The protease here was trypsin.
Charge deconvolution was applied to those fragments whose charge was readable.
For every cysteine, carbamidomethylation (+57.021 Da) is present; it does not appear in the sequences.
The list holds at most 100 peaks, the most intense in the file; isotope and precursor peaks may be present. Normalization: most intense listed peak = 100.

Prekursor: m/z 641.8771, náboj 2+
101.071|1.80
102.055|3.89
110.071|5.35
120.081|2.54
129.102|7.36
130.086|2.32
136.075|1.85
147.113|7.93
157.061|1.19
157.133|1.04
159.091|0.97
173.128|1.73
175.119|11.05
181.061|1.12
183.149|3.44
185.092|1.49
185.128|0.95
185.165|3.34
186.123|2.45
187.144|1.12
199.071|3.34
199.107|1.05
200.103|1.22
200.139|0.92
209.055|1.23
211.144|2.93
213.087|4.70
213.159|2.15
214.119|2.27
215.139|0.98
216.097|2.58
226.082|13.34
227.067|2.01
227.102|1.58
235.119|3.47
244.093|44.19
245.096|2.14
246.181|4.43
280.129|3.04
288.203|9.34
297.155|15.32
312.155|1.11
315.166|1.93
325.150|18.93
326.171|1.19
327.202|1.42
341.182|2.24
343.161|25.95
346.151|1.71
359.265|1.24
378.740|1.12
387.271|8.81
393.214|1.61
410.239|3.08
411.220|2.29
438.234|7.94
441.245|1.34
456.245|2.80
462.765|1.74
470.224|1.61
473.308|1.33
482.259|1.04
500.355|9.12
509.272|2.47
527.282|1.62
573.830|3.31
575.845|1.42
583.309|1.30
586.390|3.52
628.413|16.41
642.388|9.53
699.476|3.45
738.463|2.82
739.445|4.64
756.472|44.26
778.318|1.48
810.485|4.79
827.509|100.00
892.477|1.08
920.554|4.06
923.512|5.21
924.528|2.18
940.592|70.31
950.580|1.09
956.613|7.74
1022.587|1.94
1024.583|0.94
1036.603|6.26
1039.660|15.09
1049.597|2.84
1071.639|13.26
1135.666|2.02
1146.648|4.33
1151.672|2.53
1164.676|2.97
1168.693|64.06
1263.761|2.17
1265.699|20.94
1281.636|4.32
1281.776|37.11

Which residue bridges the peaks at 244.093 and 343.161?
The observed gap, 99.068, agrees with the residue mass of valine (V), 99.068.

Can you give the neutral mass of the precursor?
1281.740 Da. Working: subtract the proton mass 1.00728 from the m/z, then multiply by 2.

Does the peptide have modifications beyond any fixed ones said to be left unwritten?
No, none to report.

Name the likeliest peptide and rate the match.
  ENVLAQQIVLR (almost certain, 99%)

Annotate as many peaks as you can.
175.12 = y1; 288.20 = y2; 387.27 = y3; 500.36 = y4; 628.41 = y5; 756.47 = y6; 378.74 = y6^2+; 827.51 = y7; 940.59 = y8; 1039.66 = y9; 244.09 = b2; 343.16 = b3; 456.25 = b4; 527.28 = b5; 739.45 = y6-NH3; 810.49 = y7-NH3; 226.08 = b2-H2O; 227.07 = b2-NH3; 325.15 = b3-H2O; 438.23 = b4-H2O; 509.27 = b5-H2O; 102.06 = a1; 216.10 = a2; 315.17 = a3; 157.13 = internal-LA-CO; 185.13 = internal-LA; 185.17 = internal-VL-CO; 186.12 = internal-NV-CO; 200.10 = internal-AQ; 213.16 = internal-VL; 214.12 = internal-NV; 327.20 = internal-NVL; 441.25 = internal-LAQQ; 101.07 = Q immonium; 245.10 = b2 isotope

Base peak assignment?
m/z 827.509: y7, the last 7 residues (AQQIVLR), charge 1+.

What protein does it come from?
Nuclear pore protein (LOC104242925, A0A1U7Y305, Nicotiana sylvestris), residues 746 to 756; the same sequence is also encoded elsewhere (other genes: 4).

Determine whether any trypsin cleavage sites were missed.
Missed sites: 0.

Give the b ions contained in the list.
b2, b3, b4 and b5.